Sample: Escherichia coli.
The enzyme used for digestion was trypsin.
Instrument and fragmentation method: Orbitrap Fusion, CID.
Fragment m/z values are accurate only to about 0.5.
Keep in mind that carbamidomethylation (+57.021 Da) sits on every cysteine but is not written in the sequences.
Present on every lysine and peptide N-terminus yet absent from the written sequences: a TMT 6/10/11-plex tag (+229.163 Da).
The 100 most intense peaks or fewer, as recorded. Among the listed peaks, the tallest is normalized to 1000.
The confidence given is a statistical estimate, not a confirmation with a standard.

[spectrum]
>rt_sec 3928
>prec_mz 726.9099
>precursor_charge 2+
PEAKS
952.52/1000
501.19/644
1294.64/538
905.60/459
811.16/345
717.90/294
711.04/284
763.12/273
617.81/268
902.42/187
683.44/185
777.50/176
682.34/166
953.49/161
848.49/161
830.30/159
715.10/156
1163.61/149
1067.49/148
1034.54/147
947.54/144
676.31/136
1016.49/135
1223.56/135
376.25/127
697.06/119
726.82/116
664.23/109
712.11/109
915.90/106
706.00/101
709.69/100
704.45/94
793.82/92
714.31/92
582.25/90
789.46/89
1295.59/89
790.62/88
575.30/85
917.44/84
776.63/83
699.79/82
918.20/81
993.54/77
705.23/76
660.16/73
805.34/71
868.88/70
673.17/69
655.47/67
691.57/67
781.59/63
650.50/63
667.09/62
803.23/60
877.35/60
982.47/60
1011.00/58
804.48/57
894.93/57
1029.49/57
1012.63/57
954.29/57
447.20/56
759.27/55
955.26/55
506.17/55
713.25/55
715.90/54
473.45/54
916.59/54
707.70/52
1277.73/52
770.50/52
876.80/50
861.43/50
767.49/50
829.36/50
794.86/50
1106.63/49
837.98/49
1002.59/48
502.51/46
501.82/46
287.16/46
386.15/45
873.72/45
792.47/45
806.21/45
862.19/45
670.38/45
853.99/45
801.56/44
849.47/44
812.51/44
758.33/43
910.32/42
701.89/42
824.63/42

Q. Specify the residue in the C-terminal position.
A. R, that is, arginine.

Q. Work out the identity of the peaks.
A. 287.16 -> b1, 386.15 -> b2, 501.19 -> b3, 506.17 -> y4, 664.23 -> b4, 676.31 -> y6, 717.90 -> precursor-H2O²⁺, 777.50 -> b5, 789.46 -> y7, 848.49 -> b6, 849.47 -> b6+i, 947.54 -> b7, 952.52 -> y8, 953.49 -> y8+i, 1016.49 -> b8-H2O, 1034.54 -> b8, 1067.49 -> y9, 1163.61 -> b9-H2O

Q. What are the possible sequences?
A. GVDYLAVSFPR
Confidence in the match: very high

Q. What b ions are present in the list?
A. b1, b2, b3, b4, b5, b6, b7 and b8.